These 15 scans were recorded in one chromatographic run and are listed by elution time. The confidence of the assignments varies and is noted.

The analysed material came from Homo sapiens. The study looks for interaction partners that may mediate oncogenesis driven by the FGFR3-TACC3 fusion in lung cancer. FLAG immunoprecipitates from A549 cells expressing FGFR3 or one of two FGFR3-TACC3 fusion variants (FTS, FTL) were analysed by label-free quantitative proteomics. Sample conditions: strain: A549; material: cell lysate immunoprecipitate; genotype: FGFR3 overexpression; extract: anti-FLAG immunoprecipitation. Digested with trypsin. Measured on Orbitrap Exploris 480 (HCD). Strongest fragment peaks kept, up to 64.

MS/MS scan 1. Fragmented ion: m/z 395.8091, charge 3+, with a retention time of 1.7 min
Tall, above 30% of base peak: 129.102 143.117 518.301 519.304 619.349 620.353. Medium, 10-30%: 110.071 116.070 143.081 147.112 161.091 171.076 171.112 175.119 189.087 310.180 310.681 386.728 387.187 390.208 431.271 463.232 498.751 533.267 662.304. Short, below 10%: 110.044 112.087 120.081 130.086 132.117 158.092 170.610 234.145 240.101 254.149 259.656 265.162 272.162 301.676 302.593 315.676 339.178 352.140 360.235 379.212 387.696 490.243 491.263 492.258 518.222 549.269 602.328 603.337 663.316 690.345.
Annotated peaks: -
Best hit: unassigned
Neutral mass: 1184.405 Da

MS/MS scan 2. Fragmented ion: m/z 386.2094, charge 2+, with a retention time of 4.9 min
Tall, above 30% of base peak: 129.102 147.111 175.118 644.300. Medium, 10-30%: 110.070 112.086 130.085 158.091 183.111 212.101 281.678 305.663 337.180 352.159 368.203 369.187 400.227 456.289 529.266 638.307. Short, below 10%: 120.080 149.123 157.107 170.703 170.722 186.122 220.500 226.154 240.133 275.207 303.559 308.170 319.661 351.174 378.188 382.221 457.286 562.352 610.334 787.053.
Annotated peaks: -
Best hit: not identified
Neutral mass: 770.404 Da

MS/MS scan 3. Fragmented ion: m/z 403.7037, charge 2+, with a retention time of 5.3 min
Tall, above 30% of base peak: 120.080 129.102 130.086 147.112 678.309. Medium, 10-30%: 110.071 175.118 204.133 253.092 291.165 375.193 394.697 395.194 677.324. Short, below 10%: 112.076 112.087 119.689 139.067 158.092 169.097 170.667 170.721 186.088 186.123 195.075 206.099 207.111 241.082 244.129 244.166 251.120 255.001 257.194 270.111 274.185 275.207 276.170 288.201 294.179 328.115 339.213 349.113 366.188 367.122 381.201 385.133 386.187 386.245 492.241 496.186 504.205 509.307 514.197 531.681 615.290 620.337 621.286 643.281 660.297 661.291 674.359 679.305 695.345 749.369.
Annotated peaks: -
Best hit: unassigned
Neutral mass: 805.393 Da

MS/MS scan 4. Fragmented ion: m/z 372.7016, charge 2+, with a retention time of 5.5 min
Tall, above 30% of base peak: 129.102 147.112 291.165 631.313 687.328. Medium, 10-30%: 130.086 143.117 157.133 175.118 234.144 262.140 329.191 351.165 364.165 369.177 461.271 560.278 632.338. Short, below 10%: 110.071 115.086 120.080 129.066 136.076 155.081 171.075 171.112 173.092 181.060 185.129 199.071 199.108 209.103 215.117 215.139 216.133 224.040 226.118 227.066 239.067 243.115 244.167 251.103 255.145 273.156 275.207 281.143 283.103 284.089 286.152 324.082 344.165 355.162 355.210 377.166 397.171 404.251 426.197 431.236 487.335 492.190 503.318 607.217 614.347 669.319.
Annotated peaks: -
Best hit: no peptide assigned
Neutral mass: 743.389 Da

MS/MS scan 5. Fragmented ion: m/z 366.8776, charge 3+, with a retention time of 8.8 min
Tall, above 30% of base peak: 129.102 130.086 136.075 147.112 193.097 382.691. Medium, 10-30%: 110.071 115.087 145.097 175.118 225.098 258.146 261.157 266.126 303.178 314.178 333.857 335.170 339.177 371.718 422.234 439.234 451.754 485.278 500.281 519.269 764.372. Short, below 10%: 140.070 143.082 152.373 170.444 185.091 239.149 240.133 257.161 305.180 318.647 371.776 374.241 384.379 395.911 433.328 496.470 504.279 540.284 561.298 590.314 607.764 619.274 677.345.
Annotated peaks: -
Best hit: not identified
Neutral mass: 1097.611 Da

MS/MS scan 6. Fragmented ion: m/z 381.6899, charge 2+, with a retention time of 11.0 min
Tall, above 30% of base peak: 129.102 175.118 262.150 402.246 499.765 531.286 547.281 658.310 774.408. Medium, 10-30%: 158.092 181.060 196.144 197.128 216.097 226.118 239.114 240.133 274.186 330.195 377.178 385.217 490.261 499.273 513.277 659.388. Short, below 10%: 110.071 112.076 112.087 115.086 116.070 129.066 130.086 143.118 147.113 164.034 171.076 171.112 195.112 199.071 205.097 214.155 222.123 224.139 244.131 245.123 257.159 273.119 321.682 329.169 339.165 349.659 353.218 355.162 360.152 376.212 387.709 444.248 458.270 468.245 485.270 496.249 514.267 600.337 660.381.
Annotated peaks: 175.118 [y1]; 262.150 [y2]; 377.178 [y3]; 490.261 [y4]; 547.281 [y5]; 216.097 [b2]; 273.119 [b3]; 158.092 [y1-NH3]; 360.152 [y3-NH3]; 658.310 [y6-NH3]; 329.169 [y6-H2O 2+]; 199.071 [b2-NH3]; 245.123 [a3]; 112.087 [Imm-R-NH3]
Best hit: SQGLDSR (strong)
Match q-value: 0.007; Protein's organism: Homo sapiens; Neutral mass: 761.365 Da; Stretches of unproven order: S1-Q2
Another precursor seems to contribute: KQLDKEQVR/3 at m/z 381.89, with 257.159 [b2]; 274.186 [y2]; 402.246 [y3]; 485.270 [b4]; 531.286 [y4]; 774.408 [y6]

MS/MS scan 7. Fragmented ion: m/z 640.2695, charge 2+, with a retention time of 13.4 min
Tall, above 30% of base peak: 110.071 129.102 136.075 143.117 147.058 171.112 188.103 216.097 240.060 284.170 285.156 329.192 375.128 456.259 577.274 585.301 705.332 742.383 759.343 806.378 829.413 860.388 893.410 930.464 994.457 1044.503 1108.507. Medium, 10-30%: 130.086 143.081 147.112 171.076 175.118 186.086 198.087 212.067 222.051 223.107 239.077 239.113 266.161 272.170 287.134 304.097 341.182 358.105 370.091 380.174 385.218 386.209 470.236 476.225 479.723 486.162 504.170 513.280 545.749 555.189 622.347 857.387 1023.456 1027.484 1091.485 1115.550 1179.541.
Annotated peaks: -
Best hit: no confident match
Neutral mass: 1278.524 Da

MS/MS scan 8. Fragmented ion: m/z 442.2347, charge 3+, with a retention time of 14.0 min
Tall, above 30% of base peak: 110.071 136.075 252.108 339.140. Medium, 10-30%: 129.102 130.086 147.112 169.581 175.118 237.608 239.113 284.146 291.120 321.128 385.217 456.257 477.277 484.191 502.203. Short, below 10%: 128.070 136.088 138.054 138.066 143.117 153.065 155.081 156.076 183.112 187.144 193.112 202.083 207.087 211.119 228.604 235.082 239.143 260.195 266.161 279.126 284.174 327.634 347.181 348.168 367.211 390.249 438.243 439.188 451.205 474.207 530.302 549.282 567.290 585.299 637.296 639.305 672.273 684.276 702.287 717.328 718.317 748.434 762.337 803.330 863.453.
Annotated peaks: 147.112 [y1]; 260.195 [y2]; 863.453 [y7]; 549.282 [b4]; 129.102 [y1-H2O]; 130.086 [y1-NH3]; 110.071 [Imm-H]
Best hit: KWFSQHNHLK (very weak)
Neutral mass: 1323.682 Da

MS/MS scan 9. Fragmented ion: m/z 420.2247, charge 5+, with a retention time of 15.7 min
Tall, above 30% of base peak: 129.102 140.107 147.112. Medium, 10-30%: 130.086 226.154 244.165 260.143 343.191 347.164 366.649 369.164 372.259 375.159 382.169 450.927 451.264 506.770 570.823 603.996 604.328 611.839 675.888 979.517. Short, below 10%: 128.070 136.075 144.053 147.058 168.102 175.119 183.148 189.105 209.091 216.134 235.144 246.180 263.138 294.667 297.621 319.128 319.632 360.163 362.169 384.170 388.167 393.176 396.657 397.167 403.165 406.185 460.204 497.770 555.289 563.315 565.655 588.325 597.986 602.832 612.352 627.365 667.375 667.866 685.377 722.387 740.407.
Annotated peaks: -
Best hit: not identified
Neutral mass: 2096.087 Da

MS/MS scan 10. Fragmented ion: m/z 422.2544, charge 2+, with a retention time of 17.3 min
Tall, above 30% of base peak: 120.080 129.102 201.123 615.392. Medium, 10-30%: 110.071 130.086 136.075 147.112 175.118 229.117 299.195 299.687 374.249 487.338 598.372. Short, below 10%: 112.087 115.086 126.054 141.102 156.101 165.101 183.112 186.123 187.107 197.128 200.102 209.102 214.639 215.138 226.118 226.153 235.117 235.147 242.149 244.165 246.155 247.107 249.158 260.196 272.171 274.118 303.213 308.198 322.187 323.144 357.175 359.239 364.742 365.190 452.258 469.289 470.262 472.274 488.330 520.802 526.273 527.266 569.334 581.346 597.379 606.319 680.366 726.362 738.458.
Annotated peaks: -
Best hit: none found
Neutral mass: 842.494 Da

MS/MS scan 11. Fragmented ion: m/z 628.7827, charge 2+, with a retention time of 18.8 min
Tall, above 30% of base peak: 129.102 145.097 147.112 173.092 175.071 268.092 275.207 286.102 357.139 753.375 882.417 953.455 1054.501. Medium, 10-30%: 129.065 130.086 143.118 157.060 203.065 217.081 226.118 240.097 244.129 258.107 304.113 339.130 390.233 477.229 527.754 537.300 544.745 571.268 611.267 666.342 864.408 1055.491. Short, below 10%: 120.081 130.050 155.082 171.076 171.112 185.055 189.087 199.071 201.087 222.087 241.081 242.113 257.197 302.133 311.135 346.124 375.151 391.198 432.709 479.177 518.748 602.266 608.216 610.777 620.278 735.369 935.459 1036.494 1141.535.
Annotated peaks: -
Best hit: no reliable match
Neutral mass: 1255.551 Da

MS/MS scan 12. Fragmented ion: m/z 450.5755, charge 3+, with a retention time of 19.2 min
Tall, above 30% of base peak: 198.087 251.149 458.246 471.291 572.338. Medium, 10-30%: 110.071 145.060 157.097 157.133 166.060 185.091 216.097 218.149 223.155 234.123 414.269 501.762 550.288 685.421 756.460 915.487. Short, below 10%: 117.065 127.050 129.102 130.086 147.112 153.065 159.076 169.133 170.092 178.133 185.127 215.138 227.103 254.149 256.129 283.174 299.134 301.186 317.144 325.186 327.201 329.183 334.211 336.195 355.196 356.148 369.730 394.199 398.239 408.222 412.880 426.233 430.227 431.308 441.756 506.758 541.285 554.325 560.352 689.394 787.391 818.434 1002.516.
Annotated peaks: -
Best hit: no reliable match
Neutral mass: 1348.705 Da
A peptide near this m/z would explain some peaks: GSAITGPVAK/2 at m/z 450.76, with 145.060 [b2]; 147.112 [y1]; 216.097 [b3]; 218.149 [y2]; 329.183 [b4]; 414.269 [y4]; 430.227 [b5]; 471.291 [y5]; 572.338 [y6]; 685.421 [y7]; 756.460 [y8]

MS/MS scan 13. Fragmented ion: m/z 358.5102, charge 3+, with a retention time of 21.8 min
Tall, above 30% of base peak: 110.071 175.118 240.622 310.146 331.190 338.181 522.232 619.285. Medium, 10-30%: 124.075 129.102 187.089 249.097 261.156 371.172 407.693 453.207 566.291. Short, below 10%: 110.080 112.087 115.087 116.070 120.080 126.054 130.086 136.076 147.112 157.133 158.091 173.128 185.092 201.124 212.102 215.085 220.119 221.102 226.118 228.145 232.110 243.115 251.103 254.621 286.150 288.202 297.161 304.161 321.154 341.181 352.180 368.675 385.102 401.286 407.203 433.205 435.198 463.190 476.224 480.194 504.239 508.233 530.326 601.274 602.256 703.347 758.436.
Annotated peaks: -
Best hit: no reliable match
Neutral mass: 1072.509 Da

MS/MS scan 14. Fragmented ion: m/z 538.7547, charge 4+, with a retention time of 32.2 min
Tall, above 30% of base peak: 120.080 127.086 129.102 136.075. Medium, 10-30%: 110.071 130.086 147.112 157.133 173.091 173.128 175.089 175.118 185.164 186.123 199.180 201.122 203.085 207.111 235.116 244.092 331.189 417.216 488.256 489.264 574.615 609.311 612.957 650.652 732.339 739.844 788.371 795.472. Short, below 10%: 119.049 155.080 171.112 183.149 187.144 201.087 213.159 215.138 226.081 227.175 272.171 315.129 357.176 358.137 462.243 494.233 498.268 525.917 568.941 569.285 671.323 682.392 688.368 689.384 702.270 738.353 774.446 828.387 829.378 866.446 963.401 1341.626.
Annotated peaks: 175.118 [y1]; 462.243 [y3]; 609.311 [y4]; 738.353 [y5]; 866.446 [y6]; 1341.626 [y10]; 671.323 [y10 2+]; 739.844 [y11 2+]; 788.371 [y12 2+]; 525.917 [y12 3+]; 829.378 [y13-NH3 2+]; 207.111 [a2]; 315.129 [int AEN]; 110.071 [Imm-H]; 120.080 [Imm-F]; 136.075 [Imm-Y]
Best hit: YAENVPHNMTEKEFWTR (strong)
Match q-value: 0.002; Protein's organism: Homo sapiens; Neutral mass: 2150.990 Da; Stretches of unproven order: Y1-V5, N8-E11, W15-T16
Another precursor seems to contribute: EGGKFGFAESIANQR/3 at m/z 537.60, with 244.092 [b3]; 417.216 [y3]; 488.256 [y4]; 688.368 [y6]

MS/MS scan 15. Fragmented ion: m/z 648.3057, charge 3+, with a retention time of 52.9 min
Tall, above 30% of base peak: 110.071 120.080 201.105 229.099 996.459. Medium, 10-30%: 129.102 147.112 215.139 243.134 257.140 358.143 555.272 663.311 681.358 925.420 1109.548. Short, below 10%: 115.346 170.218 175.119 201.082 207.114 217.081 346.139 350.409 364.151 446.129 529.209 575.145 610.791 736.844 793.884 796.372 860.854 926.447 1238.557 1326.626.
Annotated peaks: -
Best hit: none found
Neutral mass: 1941.895 Da